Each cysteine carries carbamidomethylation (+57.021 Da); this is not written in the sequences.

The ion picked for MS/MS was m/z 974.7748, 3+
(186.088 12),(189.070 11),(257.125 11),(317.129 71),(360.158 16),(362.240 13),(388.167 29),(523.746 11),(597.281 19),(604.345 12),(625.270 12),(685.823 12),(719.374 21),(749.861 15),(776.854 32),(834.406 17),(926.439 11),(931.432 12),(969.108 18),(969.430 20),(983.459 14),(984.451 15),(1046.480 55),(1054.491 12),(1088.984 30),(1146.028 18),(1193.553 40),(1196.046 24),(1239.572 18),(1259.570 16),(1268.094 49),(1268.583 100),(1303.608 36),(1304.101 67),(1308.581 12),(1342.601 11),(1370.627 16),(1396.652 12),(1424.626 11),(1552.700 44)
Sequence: MGQAGSTISNSHAQPFDFPDDN(deam)QNSKK, 80% / MGQAGSTISNSHAQPFDFPDDNQN(deam)SKK, 15%
The fragments leave the site open.
Neutral mass: 2921.303 Da
Ion assignments (best match): 186.088 is GQ internal; 189.070 is b2; 257.125 is GQA internal; 317.129 is b3; 360.158 is PFD internal; 362.240 is y3; 388.167 is b4; 523.746 is y9^2; 597.281 is y10^2; 604.345 is y5; 685.823 is b14^2; 719.374 is y6; 776.854 is y13^2; 834.406 is y7; 931.432 is y8-H2O; 969.108 is prec-NH3^3; 1046.480 is y9; 1088.984 is y19^2; 1193.553 is y10; 1196.046 is y21^2; 1239.572 is y22^2; 1259.570 is y23-NH3^2; 1268.094 is y23^2; 1303.608 is y24^2; 1304.101 is y24^2 isotope; 1308.581 is y11; 1370.627 is b14; 1552.700 is y13

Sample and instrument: The sample was taken from Homo sapiens. Digestion: trypsin. Fragmented using HCD.